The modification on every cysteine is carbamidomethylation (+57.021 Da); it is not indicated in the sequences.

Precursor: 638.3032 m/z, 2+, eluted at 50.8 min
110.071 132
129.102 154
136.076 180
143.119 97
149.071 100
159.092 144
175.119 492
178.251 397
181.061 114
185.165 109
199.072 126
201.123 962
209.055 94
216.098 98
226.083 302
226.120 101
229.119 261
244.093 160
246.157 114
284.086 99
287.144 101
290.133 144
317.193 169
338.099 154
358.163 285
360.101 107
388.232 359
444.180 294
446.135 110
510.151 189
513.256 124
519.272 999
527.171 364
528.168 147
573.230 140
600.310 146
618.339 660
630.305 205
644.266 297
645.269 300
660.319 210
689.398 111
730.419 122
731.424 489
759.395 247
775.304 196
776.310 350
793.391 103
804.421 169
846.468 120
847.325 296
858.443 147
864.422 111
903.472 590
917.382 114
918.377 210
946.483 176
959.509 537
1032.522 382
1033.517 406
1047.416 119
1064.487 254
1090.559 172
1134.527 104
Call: ENEGDLVMAAAR (prob. 0.99)
Chemical formula: C51H86N16O20S
Theoretical neutral mass: 1274.5925 Da
Share of listed intensity explained: 37%
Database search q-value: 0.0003
Order not shown by the fragments: E1-N2, G4-D5
Annotation:
* 175.119 = y1
* 216.098 = a2
* 226.083 = b2-H2O
* 244.093 = b2
* 246.157 = y2
* 317.193 = y3
* 388.232 = y4
* 519.272 = y5
* 527.171 = b5-H2O
* 618.339 = y6
* 731.424 = y7
* 903.472 = y9
* 1032.522 = y10
* 1033.517 = y10 13C

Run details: Taxonomy: Moorella thermoacetica ATCC 39073. Recorded for this sample: strain: ATCC 39073. enzyme=trypsin. MS2 spectra: HCD, acquired on Orbitrap Fusion Lumos.